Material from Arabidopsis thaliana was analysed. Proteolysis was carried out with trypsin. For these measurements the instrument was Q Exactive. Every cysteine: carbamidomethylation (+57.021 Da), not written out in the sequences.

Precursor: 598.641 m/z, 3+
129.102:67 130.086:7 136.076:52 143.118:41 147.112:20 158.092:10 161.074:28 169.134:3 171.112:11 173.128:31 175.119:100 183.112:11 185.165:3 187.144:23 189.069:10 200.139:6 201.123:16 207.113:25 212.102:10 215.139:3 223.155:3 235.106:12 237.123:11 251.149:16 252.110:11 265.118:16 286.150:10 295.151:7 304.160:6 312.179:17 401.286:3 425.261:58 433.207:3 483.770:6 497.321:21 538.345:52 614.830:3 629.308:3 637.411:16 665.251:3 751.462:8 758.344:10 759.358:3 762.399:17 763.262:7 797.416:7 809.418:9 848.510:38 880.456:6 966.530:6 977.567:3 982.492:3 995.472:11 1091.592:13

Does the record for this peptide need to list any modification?
No, none to report.

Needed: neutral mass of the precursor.
Take the m/z, subtract 1.00728, multiply what remains by 3, and you get 1792.901 Da.

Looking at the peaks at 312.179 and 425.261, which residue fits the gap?
That is a gap of 113.082, so it matches leucine or isoleucine (L/I) (residue mass 113.084).

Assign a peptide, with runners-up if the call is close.
GMTYLHNEPNVIIHR 0.99

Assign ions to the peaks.
y1 at 175.119 | y2 at 312.179 | y3 at 425.261 | y4 at 538.345 | y5 at 637.411 | y6 at 751.462 | y7 at 848.510 | y9 at 1091.592 | y10^2 at 614.830 | b2 at 189.069 | y1-17 at 158.092 | y2-17 at 295.151 | a2 at 161.074 | int(PN) at 212.102 | int(LH-28) at 223.155 | int(TY-28) at 237.123 | int(LH) at 251.149 | int(HN) at 252.110 | int(TY) at 265.118 | imm Y at 136.076

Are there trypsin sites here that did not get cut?
It has none.

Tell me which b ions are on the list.
b2.

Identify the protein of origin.
Serine/threonine-protein kinase VIK (VIK, Q9XI87), residues 270 to 284.